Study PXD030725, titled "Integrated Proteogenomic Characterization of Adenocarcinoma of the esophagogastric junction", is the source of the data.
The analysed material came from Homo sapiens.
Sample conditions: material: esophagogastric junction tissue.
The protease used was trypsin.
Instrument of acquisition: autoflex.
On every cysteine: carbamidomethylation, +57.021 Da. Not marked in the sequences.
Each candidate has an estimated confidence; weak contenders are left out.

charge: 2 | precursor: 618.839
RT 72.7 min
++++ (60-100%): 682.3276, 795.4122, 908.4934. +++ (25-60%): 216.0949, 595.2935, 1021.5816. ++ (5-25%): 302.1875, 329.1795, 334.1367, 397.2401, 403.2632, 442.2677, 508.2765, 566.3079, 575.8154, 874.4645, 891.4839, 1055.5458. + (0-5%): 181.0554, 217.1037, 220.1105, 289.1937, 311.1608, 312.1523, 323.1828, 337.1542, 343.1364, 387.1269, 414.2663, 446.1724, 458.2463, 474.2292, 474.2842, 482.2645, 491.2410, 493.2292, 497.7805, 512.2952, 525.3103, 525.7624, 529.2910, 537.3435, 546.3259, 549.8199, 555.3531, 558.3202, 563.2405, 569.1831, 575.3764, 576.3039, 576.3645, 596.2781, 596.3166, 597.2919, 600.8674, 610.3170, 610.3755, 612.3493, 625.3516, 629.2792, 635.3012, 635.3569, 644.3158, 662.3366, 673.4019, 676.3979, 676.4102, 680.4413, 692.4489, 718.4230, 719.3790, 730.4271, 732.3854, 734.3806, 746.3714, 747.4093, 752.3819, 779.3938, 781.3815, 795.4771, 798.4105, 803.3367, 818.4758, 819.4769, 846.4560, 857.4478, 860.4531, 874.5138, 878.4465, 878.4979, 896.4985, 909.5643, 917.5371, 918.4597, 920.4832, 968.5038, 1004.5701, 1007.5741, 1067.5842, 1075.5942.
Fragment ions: 216.0949 (b2) | 312.1523 (b3-NH3) | 329.1795 (b3) | 414.2663 (a4) | 442.2677 (b4) | 474.2292 (internal ISSW) | 491.2410 (y3-NH3) | 508.2765 (y3) | 537.3435 (b5-H2O) | 555.3531 (b5) | 566.3079 (y9-H2O 2+) | 595.2935 (y4) | 610.3170 (prec-NH3 2+) | 625.3516 (b6-NH3) | 682.3276 (y5) | 795.4122 (y6) | 891.4839 (y7-NH3) | 908.4934 (y7) | 1004.5701 (y8-NH3) | 1021.5816 (y8)
Likeliest peptide: SQILISSWFR (99%)
PTMs: none
Elemental formula: C58H89N15O15
Calculated mass: 1235.6663 Da
Intensity explained: 61%
Backbone bonds with an ion: 6 of 9
Organism: Homo sapiens
Observed mass: 1235.663 Da
Stretches of unproven order: S1-Q2, W8-R10